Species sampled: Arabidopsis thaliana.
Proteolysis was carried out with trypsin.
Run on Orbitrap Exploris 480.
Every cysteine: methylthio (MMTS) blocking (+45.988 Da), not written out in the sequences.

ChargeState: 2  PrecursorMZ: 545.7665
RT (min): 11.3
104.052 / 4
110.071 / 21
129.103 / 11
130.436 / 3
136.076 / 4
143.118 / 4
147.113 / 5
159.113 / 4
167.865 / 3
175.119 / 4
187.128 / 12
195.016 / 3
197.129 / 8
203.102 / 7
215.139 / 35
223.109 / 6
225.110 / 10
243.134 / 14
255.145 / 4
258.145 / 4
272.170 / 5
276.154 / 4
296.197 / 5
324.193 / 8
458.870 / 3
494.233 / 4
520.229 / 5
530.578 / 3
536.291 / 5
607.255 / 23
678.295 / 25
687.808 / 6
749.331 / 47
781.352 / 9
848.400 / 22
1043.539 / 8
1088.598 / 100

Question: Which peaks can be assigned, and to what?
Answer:
y7	749.331
a2	215.139
y6	678.295
y5	607.255
y8	848.400
b2	243.134
y1-H2O	129.103
b3-H2O	324.193
y1	147.113
y4	520.229
y2-H2O	258.145
y2	276.154

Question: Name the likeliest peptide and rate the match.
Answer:
  ELVAASEDEK: 99%

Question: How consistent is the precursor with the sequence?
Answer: We calculate m/z 545.7668, so the error is -0.5 ppm.